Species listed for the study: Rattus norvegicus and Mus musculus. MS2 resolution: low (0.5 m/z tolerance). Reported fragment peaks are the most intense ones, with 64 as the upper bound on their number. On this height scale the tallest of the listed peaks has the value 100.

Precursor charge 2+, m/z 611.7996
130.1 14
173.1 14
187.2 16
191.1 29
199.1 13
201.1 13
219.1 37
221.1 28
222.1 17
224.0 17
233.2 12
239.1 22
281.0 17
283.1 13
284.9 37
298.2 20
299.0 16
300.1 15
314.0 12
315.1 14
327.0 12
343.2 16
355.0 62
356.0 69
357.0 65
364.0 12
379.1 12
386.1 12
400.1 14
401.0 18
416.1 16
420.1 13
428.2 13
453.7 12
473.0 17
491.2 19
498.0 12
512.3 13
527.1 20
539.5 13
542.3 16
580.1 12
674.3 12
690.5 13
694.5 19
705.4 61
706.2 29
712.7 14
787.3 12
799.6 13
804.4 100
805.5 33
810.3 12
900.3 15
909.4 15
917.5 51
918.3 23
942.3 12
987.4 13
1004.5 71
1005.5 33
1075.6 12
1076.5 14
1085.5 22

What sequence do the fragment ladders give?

The precursor ion (m/z 611.7996, charge 2+) has a neutral mass of 1221.585 Da.

Start at 19.018 (water plus a proton) and follow the y series from the C-terminus:
y 379.1: +360.1 = a gap, left open
y 542.3: +163.2 = Y
y 705.4: +163.1 = Y
y 804.4: +99.0 = V
y 917.5: +113.1 = L/I
y 1004.5: +87.0 = S
y 1075.6: +71.1 = A
Remaining mass between the last y ion and MH+: 147.0 = maybe F, or M(+15.99)

Partial sequence: {147.0}ASLVYY{360.1}. L = Leu or Ile.

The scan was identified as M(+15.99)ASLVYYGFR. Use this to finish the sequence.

M(+15.99) weighs 147.035, for the gap of 147.0.
GFR weighs 360.191, for the gap of 360.1.
Peptide mass: 1221.585 Da (calculated).

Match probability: 99%
Fragment matches:
a2 191.1
b2-H2O 201.1
b2 219.1
y3 379.1
y4 542.3
y5 705.4
y5 iso1 706.2
y6-NH3 787.3
y6 804.4
y6 iso1 805.5
y7 917.5
y7 iso1 918.3
y8 1004.5
y8 iso1 1005.5
y9 1075.6